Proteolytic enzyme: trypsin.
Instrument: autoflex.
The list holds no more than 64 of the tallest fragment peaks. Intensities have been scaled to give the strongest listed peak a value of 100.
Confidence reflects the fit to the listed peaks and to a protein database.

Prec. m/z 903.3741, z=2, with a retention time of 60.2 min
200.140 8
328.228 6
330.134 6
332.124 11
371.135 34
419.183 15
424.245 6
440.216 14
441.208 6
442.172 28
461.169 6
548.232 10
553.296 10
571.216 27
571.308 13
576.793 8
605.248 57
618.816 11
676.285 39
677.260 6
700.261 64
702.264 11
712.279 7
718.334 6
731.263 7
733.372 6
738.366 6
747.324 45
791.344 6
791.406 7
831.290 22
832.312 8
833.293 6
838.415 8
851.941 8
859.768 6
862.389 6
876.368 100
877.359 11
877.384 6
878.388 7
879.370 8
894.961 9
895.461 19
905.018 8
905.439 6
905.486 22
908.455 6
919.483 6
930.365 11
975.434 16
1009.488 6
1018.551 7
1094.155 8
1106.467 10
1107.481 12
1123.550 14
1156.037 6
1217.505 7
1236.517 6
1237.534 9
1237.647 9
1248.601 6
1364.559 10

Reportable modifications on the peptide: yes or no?
Yes, record cyclisation to pyroglutamate on the N-terminus.

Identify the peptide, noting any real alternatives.
(pyro)-QQMAEEMVEAAGEDER (high)

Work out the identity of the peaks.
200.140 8 ?
328.228 6 ?
330.134 6 ?
332.124 11 int(MAE)
371.135 34 b3
419.183 15 y3
424.245 6 ?
440.216 14 ?
441.208 6 ?
442.172 28 b4
461.169 6 int(MAEE)
548.232 10 y4
553.296 10 ?
571.216 27 b5
571.308 13 ?
576.793 8 ?
605.248 57 y5
618.816 11 ?
676.285 39 y6
677.260 6 ?
700.261 64 b6
702.264 11 ?
712.279 7 ?
718.334 6 ?
731.263 7 ?
733.372 6 ?
738.366 6 ?
747.324 45 y7
791.344 6 ?
791.406 7 ?
831.290 22 b7
832.312 8 ?
833.293 6 ?
838.415 8 ?
851.941 8 ?
859.768 6 ?
862.389 6 ?
876.368 100 y8
877.359 11 ?
877.384 6 ?
878.388 7 ?
879.370 8 ?
894.961 9 ?
895.461 19 ?
905.018 8 ?
905.439 6 ?
905.486 22 ?
908.455 6 ?
919.483 6 ?
930.365 11 b8
975.434 16 y9
1009.488 6 ?
1018.551 7 ?
1094.155 8 ?
1106.467 10 y10
1107.481 12 ?
1123.550 14 ?
1156.037 6 ?
1217.505 7 y11-H2O
1236.517 6 ?
1237.534 9 ?
1237.647 9 ?
1248.601 6 ?
1364.559 10 y12

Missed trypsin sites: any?
None.